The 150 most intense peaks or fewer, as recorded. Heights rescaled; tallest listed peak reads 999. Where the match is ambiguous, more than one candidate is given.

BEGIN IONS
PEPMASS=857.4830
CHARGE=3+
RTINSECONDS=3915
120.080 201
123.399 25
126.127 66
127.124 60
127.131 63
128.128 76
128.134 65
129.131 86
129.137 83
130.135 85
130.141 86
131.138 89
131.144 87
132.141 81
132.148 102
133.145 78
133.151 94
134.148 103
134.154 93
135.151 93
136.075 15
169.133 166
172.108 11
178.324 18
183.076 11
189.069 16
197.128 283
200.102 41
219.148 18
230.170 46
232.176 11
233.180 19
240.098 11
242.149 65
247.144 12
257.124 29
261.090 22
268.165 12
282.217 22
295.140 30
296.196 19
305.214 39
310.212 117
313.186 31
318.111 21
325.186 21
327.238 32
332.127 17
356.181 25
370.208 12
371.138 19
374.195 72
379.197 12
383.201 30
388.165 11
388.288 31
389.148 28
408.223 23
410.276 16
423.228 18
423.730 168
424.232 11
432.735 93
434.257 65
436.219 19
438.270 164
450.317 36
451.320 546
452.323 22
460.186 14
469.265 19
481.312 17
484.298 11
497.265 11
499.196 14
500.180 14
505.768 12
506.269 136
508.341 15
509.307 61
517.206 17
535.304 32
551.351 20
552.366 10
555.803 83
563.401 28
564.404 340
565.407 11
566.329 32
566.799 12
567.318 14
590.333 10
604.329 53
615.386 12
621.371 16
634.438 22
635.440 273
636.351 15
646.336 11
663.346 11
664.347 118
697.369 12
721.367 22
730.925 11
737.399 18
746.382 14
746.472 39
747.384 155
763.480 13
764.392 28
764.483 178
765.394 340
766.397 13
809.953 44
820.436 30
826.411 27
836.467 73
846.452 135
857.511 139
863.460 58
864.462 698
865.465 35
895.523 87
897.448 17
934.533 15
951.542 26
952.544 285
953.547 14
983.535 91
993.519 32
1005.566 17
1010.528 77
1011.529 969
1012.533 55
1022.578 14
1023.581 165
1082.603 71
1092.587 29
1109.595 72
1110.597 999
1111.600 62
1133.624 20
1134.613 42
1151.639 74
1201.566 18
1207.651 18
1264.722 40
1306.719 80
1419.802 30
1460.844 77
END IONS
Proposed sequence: (tmtpro)-ETETVFVPVIQAGMEALK(tmtpro)
How sure: 0.99
Other possibilities: nothing close
Elemental formula: C104[13C]14H194N22[15N]4O34S | Precursor error: -2.0 ppm | Explained intensity: 82% | Bond coverage: 17 of 17 | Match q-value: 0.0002 | Precursor neutral mass: 2569.427 Da | Order taken from the database: none
Identified fragments: 1110.597 is b7, 1011.529 is b6, 864.462 is b5, 451.320 is y1, 564.404 is y2, 765.394 is b4, 952.544 is y6, 197.128 is internal VP, 635.440 is y3, 120.080 is immonium F, 764.483 is y4, 169.133 is internal VP-CO, 1023.581 is y7, 438.270 is internal PVIQ, 747.384 is b4-H2O, 846.452 is b5-H2O, 664.347 is b3, 310.212 is internal PVI, 134.148 is reporter ion, 132.148 is reporter ion, 133.151 is reporter ion, 135.151 is reporter ion, 134.154 is reporter ion, 983.535 is a6, 131.138 is reporter ion, 131.144 is reporter ion, 895.523 is y5, 130.141 is reporter ion, 129.131 is reporter ion, 130.135 is reporter ion, 129.137 is reporter ion, 132.141 is reporter ion, 1306.719 is b9, 133.145 is reporter ion, 1460.844 is y11, 128.128 is reporter ion, 1151.639 is y8, 836.467 is a5, 1082.603 is a7, 126.127 is reporter ion, 434.257 is b1, 242.149 is internal IQ, 128.134 is reporter ion, 127.131 is reporter ion, 1111.600 is b7 M+1, 509.307 is internal PVIQA, 127.124 is reporter ion, 1012.533 is b6 M+1, 1134.613 is y8-NH3, 200.102 is internal QA, 1264.722 is y9, 305.214 is intact tag, 746.472 is y4-H2O, 865.465 is b5 M+1, 566.329 is internal PVIQAG, 535.304 is b2, 993.519 is b6-H2O, 313.186 is internal IQA, 1419.802 is b10, 257.124 is internal QAG, 1092.587 is b7-H2O, 389.148 is internal AGME, 261.090 is internal ME, 452.323 is y1 M+1, 318.111 is internal GME, 1133.624 is y8-H2O, 296.196 is internal VPV, 1207.651 is b8, 737.399 is a4, 219.148 is internal VF-CO, 1005.566 is y7-H2O, 332.127 is internal MEA, 189.069 is internal GM, 934.533 is y6-H2O, 636.351 is a3, 953.547 is y6 M+1, 567.318 is y8-H2O²⁺, 766.397 is b4 M+1, 247.144 is internal VF, 370.208 is internal IQAG, 565.407 is y2 M+1, 646.336 is b3-H2O, 388.165 is internal QAGM, 172.108 is internal QA-CO, 730.925 is y11²⁺

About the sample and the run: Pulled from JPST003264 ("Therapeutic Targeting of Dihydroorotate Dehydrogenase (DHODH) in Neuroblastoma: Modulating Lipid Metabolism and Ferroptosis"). The sample derives from Homo sapiens. Sample conditions: strain: SK-N-BE(2)C; material: cells; medium: DMEM with 10% fetal bovine serum; mixed conditions: Regorafenib vs DMSO vehicle, DHODH shRNA knockdown vs LacZ control; fraction: fraction 7. Protein cleavage by trypsin. The measurements used Orbitrap Fusion Lumos as the mass spectrometer and HCD for fragmentation.